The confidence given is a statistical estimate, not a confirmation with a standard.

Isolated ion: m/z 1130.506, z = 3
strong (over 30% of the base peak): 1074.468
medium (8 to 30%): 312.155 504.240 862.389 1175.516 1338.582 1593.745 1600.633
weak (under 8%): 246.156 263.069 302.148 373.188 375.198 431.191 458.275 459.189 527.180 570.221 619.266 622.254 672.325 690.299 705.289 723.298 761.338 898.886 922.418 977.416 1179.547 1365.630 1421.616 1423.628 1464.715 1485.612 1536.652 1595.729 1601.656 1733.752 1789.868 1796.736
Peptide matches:
  IGPFADASYKEGEVEPVDM(ox)YTPDTAADEEAR 0.99
Theoretical neutral mass: 3388.4929 Da; Bond coverage: 18 of 30; Source protein: Pheromone alpha factor receptor (STE2, D6VTK4); Position in protein: 391-421
Peak identities: y10 (1074.468) | y11 (1175.516) | b15 (1593.745) | y8 (862.389) | y12 (1338.582) | y4 (504.240) | y14 (1600.633) | int. PVD (312.155) | b7 (672.325) | y7 (761.338) | b14 (1464.715) | y14-CH4SO (1536.652) | y6 (690.299) | y16(2+) (898.886) | b9 (922.418) | int. PVDM(ox) (459.189) | int. DM(ox) (263.069) | b13 (1365.630) | y13 (1485.612) | int. PVDM(ox)Y (622.254) | y9 (977.416) | int. PFAD (431.191) | int. PVDM(ox)YT (723.298) | y2 (246.156) | y13-CH4SO (1421.616) | int. GPFA (373.188) | y3 (375.198) | int. GPF (302.148) | b17 (1789.868) | y5 (619.266) | int. DM(ox)YT (527.180)

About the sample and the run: Sampled organism(s): Saccharomyces cerevisiae. Conditions of this sample: material: whole cell lysate, affinity pulldown eluate; medium: YPD; time: mid-exponential phase. enzyme=trypsin. The data come from Q Exactive.